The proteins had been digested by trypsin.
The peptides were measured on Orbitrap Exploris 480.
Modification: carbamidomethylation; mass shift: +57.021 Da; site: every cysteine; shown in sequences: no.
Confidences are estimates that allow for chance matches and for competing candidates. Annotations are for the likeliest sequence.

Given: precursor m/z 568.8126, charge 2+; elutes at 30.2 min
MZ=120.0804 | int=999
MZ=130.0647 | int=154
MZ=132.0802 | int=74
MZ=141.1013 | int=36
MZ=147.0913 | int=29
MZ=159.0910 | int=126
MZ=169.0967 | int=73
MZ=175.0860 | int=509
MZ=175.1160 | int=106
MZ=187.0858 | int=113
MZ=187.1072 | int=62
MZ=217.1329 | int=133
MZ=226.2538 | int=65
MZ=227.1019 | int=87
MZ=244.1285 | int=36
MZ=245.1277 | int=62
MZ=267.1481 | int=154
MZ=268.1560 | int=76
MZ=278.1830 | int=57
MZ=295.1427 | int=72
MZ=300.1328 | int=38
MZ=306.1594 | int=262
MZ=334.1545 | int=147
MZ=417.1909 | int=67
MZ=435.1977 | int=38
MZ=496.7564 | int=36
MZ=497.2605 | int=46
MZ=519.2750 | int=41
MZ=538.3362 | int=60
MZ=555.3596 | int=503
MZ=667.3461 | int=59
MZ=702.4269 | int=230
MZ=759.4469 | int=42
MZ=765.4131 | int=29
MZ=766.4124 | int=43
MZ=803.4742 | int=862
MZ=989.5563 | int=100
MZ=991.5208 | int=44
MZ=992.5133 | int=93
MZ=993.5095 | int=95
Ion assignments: 175.1160 (y1 +R), 555.3596 (y5), 278.1830 (y5++), 702.4269 (y6 +F), 803.4742 (y7 +T), 989.5563 (y8 +W), 334.1545 (b2 +FW), 435.1977 (b3 +T), 538.3362 (y5-NH3), 417.1909 (b3-H2O), 306.1594 (a2), 141.1013 (PA-CO internal), 169.0967 (PA internal), 217.1329 (FP-CO internal), 245.1277 (FP internal), 120.0804 (Imm-F), 159.0910 (Imm-W)
Call: FWTFPAVLR
Probability: 0.90
Modified residues: none; Share of listed intensity explained: 66%; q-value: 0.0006; Observed mass: 1135.611 Da; Residues whose order the peaks leave open: P5-L8